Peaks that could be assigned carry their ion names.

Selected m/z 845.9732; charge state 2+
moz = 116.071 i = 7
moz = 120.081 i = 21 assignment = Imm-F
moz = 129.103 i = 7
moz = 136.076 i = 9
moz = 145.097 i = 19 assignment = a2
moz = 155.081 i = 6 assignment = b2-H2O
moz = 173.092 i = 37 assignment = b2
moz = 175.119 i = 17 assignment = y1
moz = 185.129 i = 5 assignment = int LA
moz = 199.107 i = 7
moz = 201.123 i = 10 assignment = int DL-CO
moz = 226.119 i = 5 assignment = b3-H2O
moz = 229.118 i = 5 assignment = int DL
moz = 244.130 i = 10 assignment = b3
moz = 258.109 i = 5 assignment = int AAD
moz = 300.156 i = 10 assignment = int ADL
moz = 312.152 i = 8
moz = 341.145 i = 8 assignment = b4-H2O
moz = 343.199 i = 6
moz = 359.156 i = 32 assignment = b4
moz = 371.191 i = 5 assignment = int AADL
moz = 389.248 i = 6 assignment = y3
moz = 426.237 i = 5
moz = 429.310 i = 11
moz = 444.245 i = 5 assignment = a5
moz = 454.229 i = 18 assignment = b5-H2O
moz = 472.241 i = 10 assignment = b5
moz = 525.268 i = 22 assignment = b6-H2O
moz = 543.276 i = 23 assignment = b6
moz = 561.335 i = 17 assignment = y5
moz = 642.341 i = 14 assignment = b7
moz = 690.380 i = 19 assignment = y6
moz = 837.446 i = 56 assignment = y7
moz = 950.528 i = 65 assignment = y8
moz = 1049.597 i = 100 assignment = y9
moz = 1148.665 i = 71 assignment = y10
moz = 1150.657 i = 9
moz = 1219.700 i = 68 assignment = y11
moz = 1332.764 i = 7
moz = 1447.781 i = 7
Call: TAADLAVVLFETATLR (confident, 99%)
Mods: none
Theoretical neutral mass: 1689.9301 Da
Intensity explained: 89%

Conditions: The sample comes from Danio rerio. The study tests how loss of Opa1, the gene behind autosomal optic atrophy, affects mitochondrial proteins in vivo, using zebrafish opa1 crispant larvae. Heads of opa1 crispant and buffer-injected control larvae at about 123 hours post fertilisation were compared by label-free proteomics. Sample details: material: larval heads. The digest was prepared with trypsin. Instrument for these spectra: Q Exactive. Peaks come from MaxQuant's processed lists, in which most multiply charged fragments are given as 1+.